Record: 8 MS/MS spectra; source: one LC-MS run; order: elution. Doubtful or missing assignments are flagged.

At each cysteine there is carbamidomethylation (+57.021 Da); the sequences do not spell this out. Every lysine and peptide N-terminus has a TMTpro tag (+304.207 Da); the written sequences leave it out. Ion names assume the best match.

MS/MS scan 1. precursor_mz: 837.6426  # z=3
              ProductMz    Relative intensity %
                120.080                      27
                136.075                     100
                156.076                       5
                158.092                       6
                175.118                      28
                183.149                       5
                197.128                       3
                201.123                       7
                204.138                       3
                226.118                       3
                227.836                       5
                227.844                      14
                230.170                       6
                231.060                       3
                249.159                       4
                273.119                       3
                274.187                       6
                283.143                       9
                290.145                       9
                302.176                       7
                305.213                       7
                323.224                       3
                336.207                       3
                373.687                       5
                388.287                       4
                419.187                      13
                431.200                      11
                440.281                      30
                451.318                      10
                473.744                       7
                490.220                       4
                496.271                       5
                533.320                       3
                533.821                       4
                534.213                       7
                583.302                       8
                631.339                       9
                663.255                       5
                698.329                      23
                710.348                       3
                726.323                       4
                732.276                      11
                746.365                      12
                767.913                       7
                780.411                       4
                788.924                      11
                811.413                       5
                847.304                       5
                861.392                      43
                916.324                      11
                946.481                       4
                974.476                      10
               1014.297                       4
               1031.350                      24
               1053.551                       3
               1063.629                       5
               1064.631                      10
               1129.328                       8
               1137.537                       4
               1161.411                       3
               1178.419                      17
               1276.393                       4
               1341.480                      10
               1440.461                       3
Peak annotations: [(175.118, "y1+"), (290.145, "y2+"), (419.187, "y3+"), (534.213, "y4+"), (663.255, "y5+"), (631.339, "b2+"), (746.365, "b3+"), (861.392, "b4+"), (974.476, "b5+"), (1137.537, "b6+"), (158.092, "y1-NH3+"), (273.119, "y2-NH3+"), (732.276, "y6-H3PO4+"), (847.304, "y7-H3PO4+"), (1014.297, "y8-H3PO4+"), (1129.328, "y9-H3PO4+"), (1276.393, "y10-H3PO4+"), (440.281, "a1+"), (946.481, "a5+"), (231.060, "internal-DD"), (120.080, "imm(F)"), (136.075, "imm(Y)"), (305.213, "tag ion")]
Best hit: YYDDIYFDS[Phospho]DS[Phospho]EDEDR (firm)
Chemical formula: C96[13C]7H142N20[15N]2O47P2; Calculated mass: 2509.9048 Da

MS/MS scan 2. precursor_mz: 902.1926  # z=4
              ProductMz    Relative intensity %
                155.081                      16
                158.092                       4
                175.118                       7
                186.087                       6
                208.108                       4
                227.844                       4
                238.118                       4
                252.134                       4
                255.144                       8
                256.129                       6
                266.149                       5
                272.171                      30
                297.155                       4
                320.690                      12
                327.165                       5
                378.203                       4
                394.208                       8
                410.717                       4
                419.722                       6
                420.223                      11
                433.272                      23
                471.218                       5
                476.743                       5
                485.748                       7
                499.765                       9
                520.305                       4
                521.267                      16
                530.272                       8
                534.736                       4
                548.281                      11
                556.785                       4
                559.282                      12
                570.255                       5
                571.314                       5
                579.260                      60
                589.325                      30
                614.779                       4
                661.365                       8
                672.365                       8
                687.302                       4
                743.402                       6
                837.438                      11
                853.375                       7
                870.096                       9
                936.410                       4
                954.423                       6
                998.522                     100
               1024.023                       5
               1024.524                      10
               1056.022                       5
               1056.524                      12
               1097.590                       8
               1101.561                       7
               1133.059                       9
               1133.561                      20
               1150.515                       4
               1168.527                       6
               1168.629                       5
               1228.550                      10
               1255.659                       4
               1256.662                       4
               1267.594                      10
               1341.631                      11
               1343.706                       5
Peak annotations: [(175.118, "y1+"), (272.171, "y2+"), (559.282, "y5+"), (672.365, "y6+"), (743.402, "y7+"), (998.522, "y10+"), (499.765, "y10++"), (1097.590, "y11+"), (1168.629, "y12+"), (1255.659, "y13+"), (1056.022, "y21++"), (1133.059, "y23++"), (433.272, "b1+"), (520.305, "b2+"), (687.302, "b3+"), (1228.550, "b9+"), (1341.631, "b10+"), (158.092, "y1-NH3+"), (255.144, "y2-NH3+"), (1024.023, "y21-CH4SO++"), (589.325, "b3-H3PO4+"), (853.375, "b5-H2O+"), (954.423, "b6-H2O+"), (155.081, "internal-PG"), (186.087, "internal-NA"), (238.118, "internal-PGT-H2O"), (252.134, "internal-PGP"), (256.129, "internal-PGT"), (266.149, "internal-PPA"), (297.155, "internal-PAQ"), (327.165, "internal-PGTA"), (394.208, "internal-PPAQ"), (420.223, "internal-PGPPA"), (471.218, "internal-PSTNA"), (548.281, "internal-PGPPAQ"), (1024.524, "y21-CH4SO++ 13C"), (1056.524, "y21++ 13C"), (1133.561, "y23++ 13C"), (1256.662, "y13+ 13C")]
Best hit: QSS[Phospho]PSTNAALPGPPAQLM[Oxidation]DSSAVPGTALGTEPR (good)
Chemical formula: C143[13C]7H247N40[15N]2O56PS; Calculated mass: 3604.7405 Da

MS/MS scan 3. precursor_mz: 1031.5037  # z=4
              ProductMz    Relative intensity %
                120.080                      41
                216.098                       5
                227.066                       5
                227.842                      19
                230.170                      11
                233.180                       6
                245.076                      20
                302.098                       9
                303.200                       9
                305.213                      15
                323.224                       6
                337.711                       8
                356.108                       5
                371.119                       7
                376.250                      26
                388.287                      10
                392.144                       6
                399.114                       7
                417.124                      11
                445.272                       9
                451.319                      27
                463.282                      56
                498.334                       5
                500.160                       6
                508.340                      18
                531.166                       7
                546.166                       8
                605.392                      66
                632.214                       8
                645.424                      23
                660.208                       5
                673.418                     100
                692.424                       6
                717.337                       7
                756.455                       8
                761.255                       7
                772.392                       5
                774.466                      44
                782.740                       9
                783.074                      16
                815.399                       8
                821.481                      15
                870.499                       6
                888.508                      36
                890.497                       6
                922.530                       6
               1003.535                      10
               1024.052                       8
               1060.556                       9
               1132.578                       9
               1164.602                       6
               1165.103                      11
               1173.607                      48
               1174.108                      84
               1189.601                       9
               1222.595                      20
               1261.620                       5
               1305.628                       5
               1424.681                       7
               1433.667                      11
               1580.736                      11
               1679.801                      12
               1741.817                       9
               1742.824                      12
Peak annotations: [(451.319, "y1+"), (508.340, "y2+"), (605.392, "y3+"), (303.200, "y3++"), (772.392, "y4+"), (1222.595, "y16++"), (815.399, "y16+++"), (376.250, "b1+"), (463.282, "b2+"), (673.418, "b4+"), (774.466, "b5+"), (888.508, "b6+"), (1003.535, "b7+"), (1060.556, "b8+"), (1189.601, "b9+"), (1433.667, "b11+"), (1580.736, "b12+"), (1679.801, "b13+"), (337.711, "y4-H3PO4++"), (821.481, "y5-H3PO4+"), (922.530, "y6-H3PO4+"), (1024.052, "y13-H3PO4++"), (1173.607, "y16-H3PO4++"), (445.272, "b2-H2O+"), (756.455, "b5-H2O+"), (870.499, "b6-H2O+"), (645.424, "a4+"), (216.098, "internal-TN"), (227.066, "internal-ED-H2O"), (245.076, "internal-ED"), (302.098, "internal-DGE"), (392.144, "internal-DEF"), (417.124, "internal-DGED"), (120.080, "imm(F)"), (305.213, "tag ion"), (1174.108, "y16-H3PO4++ 13C")]
Best hit: ASPITNDGEDEFVPSDGLDKDEYTFS[Phospho]PGK (firm)
Chemical formula: C160[13C]21H276N35[15N]6O65P; Calculated mass: 4121.9816 Da

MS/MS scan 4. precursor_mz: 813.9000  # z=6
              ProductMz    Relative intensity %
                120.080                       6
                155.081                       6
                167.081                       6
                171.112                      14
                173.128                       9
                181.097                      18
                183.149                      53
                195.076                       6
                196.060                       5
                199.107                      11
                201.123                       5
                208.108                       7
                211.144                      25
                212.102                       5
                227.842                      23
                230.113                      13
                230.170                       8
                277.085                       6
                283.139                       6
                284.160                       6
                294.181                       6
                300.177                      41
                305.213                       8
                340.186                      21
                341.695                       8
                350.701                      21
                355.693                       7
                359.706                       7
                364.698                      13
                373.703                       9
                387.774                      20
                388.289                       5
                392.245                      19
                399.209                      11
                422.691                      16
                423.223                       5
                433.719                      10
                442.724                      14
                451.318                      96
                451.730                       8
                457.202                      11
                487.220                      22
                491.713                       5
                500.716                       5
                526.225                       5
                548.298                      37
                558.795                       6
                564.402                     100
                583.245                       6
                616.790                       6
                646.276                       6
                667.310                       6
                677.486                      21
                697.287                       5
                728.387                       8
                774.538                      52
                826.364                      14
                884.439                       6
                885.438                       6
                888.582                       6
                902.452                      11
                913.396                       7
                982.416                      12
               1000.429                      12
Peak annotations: [(451.318, "y1+"), (564.402, "y2+"), (677.486, "y3+"), (774.538, "y4+"), (387.774, "y4++"), (888.582, "y5+"), (392.245, "b1+"), (646.276, "b3+"), (548.298, "b3-H3PO4+"), (826.364, "b5-H2O+"), (913.396, "b6-H3PO4+"), (1000.429, "b7-H3PO4+"), (155.081, "internal-GP"), (171.112, "internal-PT-CO"), (173.128, "internal-SL-CO"), (181.097, "internal-PT-H2O"), (183.149, "internal-PI-CO"), (199.107, "internal-PT"), (201.123, "internal-SL"), (211.144, "internal-PI"), (212.102, "internal-NP"), (230.113, "internal-TQ"), (277.085, "internal-EM[Oxidation]"), (283.139, "internal-PGQ"), (340.186, "internal-PIE"), (487.220, "internal-PIEM[Oxidation]"), (526.225, "internal-PGQQD"), (305.213, "tag ion")]
Best hit: SSS[Phospho]PTS[Phospho]SLTQPIEM[Oxidation]PTLSSSPTEERPTVGPGQQDNPLLK (speculative) / SS[Phospho]SPTS[Phospho]SLTQPIEM[Oxidation]PTLSSSPTEERPTVGPGQQDNPLLK (speculative) / SSS[Phospho]PT[Phospho]SSLTQPIEM[Oxidation]PTLSSSPTEERPTVGPGQQDNPLLK (speculative)
The peaks do not settle the modification site.

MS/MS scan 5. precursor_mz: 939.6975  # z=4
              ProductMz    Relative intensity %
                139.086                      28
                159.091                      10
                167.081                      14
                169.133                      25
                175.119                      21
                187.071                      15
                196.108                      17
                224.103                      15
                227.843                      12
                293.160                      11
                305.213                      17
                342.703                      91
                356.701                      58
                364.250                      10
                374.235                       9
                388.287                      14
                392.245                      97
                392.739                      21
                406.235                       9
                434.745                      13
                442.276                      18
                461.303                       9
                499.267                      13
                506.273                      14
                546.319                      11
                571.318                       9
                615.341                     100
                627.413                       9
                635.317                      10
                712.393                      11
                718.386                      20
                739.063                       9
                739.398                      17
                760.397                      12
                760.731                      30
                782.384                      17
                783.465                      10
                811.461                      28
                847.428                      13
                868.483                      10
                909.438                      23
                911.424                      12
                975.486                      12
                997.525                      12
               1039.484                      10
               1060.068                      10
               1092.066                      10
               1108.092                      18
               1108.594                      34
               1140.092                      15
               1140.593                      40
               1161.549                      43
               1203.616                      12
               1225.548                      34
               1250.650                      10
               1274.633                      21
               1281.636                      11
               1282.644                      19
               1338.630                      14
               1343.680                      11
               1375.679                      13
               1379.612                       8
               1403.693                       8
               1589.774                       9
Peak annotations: [(175.119, "y1+"), (506.273, "y4+"), (635.317, "y5+"), (782.384, "y6+"), (911.424, "y7+"), (1039.484, "y8+"), (1225.548, "y10+"), (1338.630, "y11+"), (1140.092, "y16++"), (760.397, "y16+++"), (392.245, "b1+"), (546.319, "b3+"), (909.438, "b6+"), (442.276, "y4-CH4SO+"), (571.318, "y5-CH4SO+"), (718.386, "y6-CH4SO+"), (847.428, "y7-CH4SO+"), (975.486, "y8-CH4SO+"), (1161.549, "y10-CH4SO+"), (1274.633, "y11-CH4SO+"), (1108.092, "y16-CH4SO++"), (615.341, "b4-H3PO4+"), (712.393, "b5-H3PO4+"), (811.461, "b6-H3PO4+"), (868.483, "b7-H3PO4+"), (997.525, "b8-H3PO4+"), (1379.612, "b12-H3PO4+"), (364.250, "a1+"), (461.303, "a2+"), (627.413, "internal-PPK"), (159.091, "imm(W)"), (305.213, "tag ion"), (760.731, "y16+++ 13C"), (1108.594, "y16-CH4SO++ 13C"), (1140.593, "y16++ 13C")]
Best hit: SPGS[Phospho]PVGEGTGS[Phospho]PPKWQIGEQEFEALM[Oxidation]R (good) / SPGS[Phospho]PVGEGT[Phospho]GSPPKWQIGEQEFEALM[Oxidation]R (speculative)
The peaks do not settle the modification site.
Chemical formula: C146[13C]14H251N37[15N]4O56P2S; Calculated mass: 3754.7600 Da

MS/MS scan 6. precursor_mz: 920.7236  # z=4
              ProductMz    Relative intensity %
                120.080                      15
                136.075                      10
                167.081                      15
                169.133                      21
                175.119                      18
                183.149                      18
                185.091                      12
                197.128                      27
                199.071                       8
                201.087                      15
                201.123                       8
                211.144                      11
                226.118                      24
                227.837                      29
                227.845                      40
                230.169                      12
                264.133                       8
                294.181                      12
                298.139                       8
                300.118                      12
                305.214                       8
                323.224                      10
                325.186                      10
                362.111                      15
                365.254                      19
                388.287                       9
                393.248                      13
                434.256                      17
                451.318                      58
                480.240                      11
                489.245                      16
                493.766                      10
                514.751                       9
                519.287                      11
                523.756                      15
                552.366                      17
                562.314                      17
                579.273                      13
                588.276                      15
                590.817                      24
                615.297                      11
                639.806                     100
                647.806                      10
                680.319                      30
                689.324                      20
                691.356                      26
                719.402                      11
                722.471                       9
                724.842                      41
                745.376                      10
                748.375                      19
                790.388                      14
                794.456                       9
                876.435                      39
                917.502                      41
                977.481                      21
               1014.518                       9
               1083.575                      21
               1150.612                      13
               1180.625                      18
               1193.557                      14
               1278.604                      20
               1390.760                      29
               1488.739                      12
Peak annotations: [(175.119, "y1+"), (519.287, "y5+"), (719.402, "y7+"), (917.502, "y9+"), (1278.604, "y12+"), (639.806, "y12++"), (1488.739, "y14+"), (434.256, "b1+"), (562.314, "b2+"), (691.356, "b3+"), (748.375, "b4+"), (876.435, "b5+"), (977.481, "b6+"), (1193.557, "b8+"), (493.766, "y10-H3PO4++"), (1083.575, "y11-H3PO4+"), (1180.625, "y12-H3PO4+"), (590.817, "y12-H3PO4++"), (1390.760, "y14-H3PO4+"), (362.111, "internal-PPS[Phospho]"), (305.214, "tag ion")]
Best hit: EQEGQTSETTAIVSIAELPLPPS[Phospho]PTTVSSVAR (good)
Chemical formula: C149[13C]7H261N38[15N]2O59P; Calculated mass: 3678.8566 Da

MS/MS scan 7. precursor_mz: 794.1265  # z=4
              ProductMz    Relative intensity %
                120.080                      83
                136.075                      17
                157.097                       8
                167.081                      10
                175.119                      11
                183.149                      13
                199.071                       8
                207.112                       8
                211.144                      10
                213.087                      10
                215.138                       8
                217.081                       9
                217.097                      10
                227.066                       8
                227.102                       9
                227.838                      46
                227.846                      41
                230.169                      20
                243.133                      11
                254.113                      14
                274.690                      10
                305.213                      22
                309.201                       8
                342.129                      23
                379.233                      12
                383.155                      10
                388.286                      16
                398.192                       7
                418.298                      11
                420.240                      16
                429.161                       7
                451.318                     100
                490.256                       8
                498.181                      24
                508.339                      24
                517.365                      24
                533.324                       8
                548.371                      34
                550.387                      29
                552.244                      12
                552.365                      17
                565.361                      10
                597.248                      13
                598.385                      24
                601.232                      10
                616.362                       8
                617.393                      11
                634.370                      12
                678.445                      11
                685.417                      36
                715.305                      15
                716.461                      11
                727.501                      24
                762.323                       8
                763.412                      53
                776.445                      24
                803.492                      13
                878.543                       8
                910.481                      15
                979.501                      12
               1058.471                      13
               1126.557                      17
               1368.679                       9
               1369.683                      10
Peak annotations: [(451.318, "y1+"), (548.371, "y2+"), (274.690, "y2++"), (420.240, "b1+"), (533.324, "b2+"), (634.370, "b3+"), (763.412, "b4+"), (910.481, "b5+"), (1126.557, "b7+"), (1368.679, "b9+"), (617.393, "y3-H3PO4+"), (309.201, "y3-H3PO4++"), (716.461, "y4-H3PO4+"), (803.492, "y5-H3PO4+"), (616.362, "b3-H2O+"), (979.501, "b6-H2O+"), (120.080, "imm(F)"), (136.075, "imm(Y)"), (305.213, "tag ion"), (1369.683, "b9+ 13C")]
Best hit: DLTEFSELEYSEM[Oxidation]GSSFSVS[Phospho]PK (firm)
Chemical formula: C124[13C]14H212N25[15N]4O51PS; Calculated mass: 3172.4696 Da

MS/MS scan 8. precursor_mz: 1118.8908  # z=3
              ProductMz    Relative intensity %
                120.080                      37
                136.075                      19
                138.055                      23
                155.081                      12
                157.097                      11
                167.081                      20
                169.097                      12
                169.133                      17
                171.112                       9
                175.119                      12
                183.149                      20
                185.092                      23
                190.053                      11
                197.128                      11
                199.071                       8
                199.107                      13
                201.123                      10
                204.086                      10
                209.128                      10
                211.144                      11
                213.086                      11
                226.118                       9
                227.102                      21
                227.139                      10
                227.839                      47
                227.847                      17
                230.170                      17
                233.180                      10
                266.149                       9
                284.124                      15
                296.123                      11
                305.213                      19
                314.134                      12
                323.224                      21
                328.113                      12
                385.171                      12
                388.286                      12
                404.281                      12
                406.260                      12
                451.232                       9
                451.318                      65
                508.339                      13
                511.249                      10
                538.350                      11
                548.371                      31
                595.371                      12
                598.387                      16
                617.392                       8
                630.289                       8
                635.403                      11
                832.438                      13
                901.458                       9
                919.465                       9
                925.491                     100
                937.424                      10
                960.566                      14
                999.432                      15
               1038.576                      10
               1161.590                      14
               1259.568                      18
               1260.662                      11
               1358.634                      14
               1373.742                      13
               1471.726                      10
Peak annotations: [(451.318, "y1+"), (598.387, "y2+"), (925.491, "y5+"), (1038.576, "y6+"), (406.260, "b1+"), (1259.568, "b8+"), (1358.634, "b9+"), (1471.726, "b10+"), (832.438, "b5-H3PO4+"), (919.465, "b6-H3PO4+"), (999.432, "b6-H2O+"), (1161.590, "b8-H3PO4+"), (1260.662, "b9-H3PO4+"), (1373.742, "b10-H3PO4+"), (296.123, "internal-PSE-H2O"), (314.134, "internal-PSE"), (328.113, "internal-PDD"), (385.171, "internal-PSEA"), (120.080, "imm(F)"), (305.213, "tag ion")]
Best hit: TIS[Phospho]EDSIEVLSTCPSEALIPDDFK (good)
Chemical formula: C131[13C]14H235N28[15N]4O53PS; Calculated mass: 3353.6487 Da

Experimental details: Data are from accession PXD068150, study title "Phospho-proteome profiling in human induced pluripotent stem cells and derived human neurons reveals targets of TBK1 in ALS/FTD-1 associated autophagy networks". This sample is of Homo sapiens origin. Recorded for this sample: method: TMTpro 18-plex, Orbitrap HCD MS2. Peptides were produced with trypsin as the protease. Acquired with HCD fragmentation.